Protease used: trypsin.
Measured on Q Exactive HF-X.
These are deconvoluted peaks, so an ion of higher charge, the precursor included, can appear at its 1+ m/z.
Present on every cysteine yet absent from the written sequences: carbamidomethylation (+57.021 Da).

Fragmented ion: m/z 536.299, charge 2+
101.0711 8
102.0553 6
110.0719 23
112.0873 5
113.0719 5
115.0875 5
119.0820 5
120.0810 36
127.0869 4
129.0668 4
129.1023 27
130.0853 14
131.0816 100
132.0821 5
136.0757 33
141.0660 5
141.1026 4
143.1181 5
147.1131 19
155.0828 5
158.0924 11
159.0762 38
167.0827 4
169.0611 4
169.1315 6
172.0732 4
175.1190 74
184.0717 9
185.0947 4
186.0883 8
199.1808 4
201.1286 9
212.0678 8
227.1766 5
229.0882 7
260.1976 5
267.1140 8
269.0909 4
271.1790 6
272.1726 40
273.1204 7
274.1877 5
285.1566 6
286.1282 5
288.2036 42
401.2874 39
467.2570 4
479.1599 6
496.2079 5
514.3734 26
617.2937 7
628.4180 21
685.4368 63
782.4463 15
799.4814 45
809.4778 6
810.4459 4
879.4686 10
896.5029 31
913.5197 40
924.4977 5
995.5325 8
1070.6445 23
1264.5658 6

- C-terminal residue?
  Arginine, i.e. R.

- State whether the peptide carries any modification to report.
  No modification to report.

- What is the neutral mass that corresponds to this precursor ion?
  1070.583 Da, i.e. (m/z − 1.00728) × 2.

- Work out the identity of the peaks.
  y1+ 175.1190, y2+ 288.2036, y3+ 401.2874, y4+ 514.3734, y5+ 628.4180, y6+ 685.4368, y7+ 799.4814, y8+ 913.5197, b2+ 159.0762, b3+ 273.1204, y1-NH3+ 158.0924, y2-NH3+ 271.1790, y7-NH3+ 782.4463, y8-NH3+ 896.5029, b2-H2O+ 141.0660, b9-H2O+ 879.4686, a2+ 131.0816, internal-NG 172.0732, internal-AN 186.0883, internal-LL-CO 199.1808, internal-LL 227.1766, internal-GNL 285.1566, imm. R-NH3 112.0873

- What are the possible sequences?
  SANNGNLLLR
Estimated confidence: 0.99
Alternatives: nothing close

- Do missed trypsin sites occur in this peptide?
  No missed sites.

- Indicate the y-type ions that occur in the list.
  y1, y2, y3, y4, y5, y6, y7 and y8.

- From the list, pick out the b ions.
  b2 and b3.

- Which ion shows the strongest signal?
  The ion a2+ accounts for m/z 131.0816: the first 2 residues (SA), charge 1+, minus CO.